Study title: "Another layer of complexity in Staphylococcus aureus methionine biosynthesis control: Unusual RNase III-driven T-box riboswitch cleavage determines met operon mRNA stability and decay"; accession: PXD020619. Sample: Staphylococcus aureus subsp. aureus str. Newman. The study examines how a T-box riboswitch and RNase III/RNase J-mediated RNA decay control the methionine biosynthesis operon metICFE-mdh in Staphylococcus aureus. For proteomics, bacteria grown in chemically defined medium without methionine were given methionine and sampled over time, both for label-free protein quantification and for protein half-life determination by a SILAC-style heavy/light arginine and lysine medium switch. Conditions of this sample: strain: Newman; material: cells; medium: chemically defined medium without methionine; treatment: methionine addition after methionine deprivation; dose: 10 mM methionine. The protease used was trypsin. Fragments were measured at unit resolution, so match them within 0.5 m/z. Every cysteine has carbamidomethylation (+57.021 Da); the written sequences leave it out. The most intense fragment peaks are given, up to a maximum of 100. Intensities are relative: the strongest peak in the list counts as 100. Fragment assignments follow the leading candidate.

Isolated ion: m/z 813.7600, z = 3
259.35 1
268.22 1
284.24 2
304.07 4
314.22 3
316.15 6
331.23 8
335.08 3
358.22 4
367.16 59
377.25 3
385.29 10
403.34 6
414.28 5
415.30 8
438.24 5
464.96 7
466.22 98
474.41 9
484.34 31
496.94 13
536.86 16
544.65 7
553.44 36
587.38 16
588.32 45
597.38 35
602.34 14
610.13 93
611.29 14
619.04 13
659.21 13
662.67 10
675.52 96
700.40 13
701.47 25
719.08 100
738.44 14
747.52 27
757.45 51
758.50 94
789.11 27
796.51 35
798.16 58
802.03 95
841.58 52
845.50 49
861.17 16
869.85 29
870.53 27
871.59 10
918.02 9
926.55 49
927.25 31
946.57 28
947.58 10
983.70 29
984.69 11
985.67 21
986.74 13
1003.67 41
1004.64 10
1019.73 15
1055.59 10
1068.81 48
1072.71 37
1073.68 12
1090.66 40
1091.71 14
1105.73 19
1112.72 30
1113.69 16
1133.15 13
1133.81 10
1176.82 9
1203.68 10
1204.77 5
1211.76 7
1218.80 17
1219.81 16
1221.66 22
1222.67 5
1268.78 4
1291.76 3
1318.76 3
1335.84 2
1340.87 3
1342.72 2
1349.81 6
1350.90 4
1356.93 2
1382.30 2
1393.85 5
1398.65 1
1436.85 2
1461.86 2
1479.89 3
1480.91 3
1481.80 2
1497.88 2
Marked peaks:
mz,ion
403.34,y3 +VER
474.41,y4 +A
588.32,y5 +N
701.47,y6 +L
758.50,y7 +G
845.50,y8 +S
946.57,y9 +T
1003.67,y10 +G
1090.66,y11 +S
1221.66,y12 +M
496.94,b9^2
1105.73,b10 +L
553.44,b10^2
1218.80,b11 +I
610.13,b11^2
1349.81,b12 +M
675.52,b12^2
1436.85,b13 +S
719.08,b13^2
747.52,b14^2 +G
798.16,b15^2 +T
841.58,b16^2 +S
869.85,b17^2 +G
926.55,b18^2 +L
983.70,b19^2 +N
1068.81,b21^2 +AV
1133.15,b22^2 +E
385.29,y3-18
536.86,y11-18^2
1203.68,y12-18
602.34,y12-18^2
738.44,b14-18^2
789.11,b15-18^2
861.17,b17-18^2
947.58,y9+i
1004.64,y10+i
1091.71,y11+i
1204.77,y12-18+i
1219.81,b11+i
1222.67,y12+i
1350.90,b12+i
Top hit: KLAHEINADLIMSGTSGLNAVER [firm]
Mods: none
Precursor mass error: -0.2 ppm
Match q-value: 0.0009
Measured neutral mass: 2438.258 Da